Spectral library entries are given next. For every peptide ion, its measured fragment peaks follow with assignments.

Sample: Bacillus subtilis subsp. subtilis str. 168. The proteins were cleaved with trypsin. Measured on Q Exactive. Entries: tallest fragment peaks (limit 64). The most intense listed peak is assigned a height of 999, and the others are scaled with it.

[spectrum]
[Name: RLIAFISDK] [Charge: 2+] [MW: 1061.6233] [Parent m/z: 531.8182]
#m/z	rel_int	Ion
110.07	89
120.08	489	F immonium
124.04	115
129.10	676	y(1)-H2O
130.09	344	y(1)-NH3
136.08	149
138.09	35
138.46	34
143.07	37
143.12	263
147.11	524	y(1)
157.11	53
158.09	68
171.11	96
171.15	42
175.12	300
177.10	768
183.15	116
186.09	46
188.04	68
197.13	47
203.76	34
205.06	89
205.10	753
224.07	57
226.12	82
231.11	47
240.13	41
262.14	205	y(2)
269.13	45
274.19	238
276.13	749
290.07	42
306.01	62
327.17	99
345.22	72
347.21	69
349.17	246	y(3)
375.20	72
383.28	57	b(3)
404.21	48
408.22	38
410.68	35
454.31	110	b(4)
460.07	44
474.26	38
517.27	118
523.26	72
573.34	89
588.31	501
601.38	289	b(5)
644.37	145
686.47	181	a(6)
687.38	999
693.48	41
714.46	152	b(6)
735.41	45
757.46	66
786.45	291
801.50	54	b(7)
857.48	381
916.52	324	b(8)
920.47	91
921.49	47
P(correct): 99%

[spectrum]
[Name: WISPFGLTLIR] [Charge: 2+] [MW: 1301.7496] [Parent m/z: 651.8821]
#m/z	rel_int	Ion
118.22	56
120.08	141	F immonium
130.07	188
157.10	76
159.09	321	W immonium
170.06	77
175.12	154	y(1)
187.09	256
192.59	50
200.14	123
208.00	55
210.76	493
217.13	57
227.15	129
255.15	384
272.18	999	a(2)
283.15	69
300.17	173	b(2)
305.02	72
323.88	69
324.17	78
355.07	79
359.03	253
479.16	65
672.44	97	y(6)
819.51	79	y(7)
916.57	553	y(8)
1003.59	962	y(9)
P(correct): 99%

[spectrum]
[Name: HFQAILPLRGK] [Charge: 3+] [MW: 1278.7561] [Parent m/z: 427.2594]
#m/z	rel_int	Ion
101.07	213	Q immonium
110.07	331	H immonium
120.08	256	F immonium
129.10	569	y(1)-H2O
130.06	52
130.09	246	y(1)-NH3
136.08	82
139.11	109
143.12	88
147.11	301	y(1)
159.08	81
171.15	87
173.13	555
173.31	44
175.12	56
185.12	91
187.14	774
196.14	65
197.13	62
201.12	268
203.13	577
215.14	128
258.14	142
285.13	189	b(2)
285.69	92	y(5)^2
365.33	51
413.19	187	b(3)
442.27	153
445.28	82
473.32	85	y(4)
484.23	710	b(4)
546.32	190
569.32	55	a(5)
570.37	999	y(5)
578.27	53
597.31	255	b(5)
621.33	99
668.36	88
683.46	99	y(6)
694.91	50
866.50	141
1259.18	55
P(correct): 99%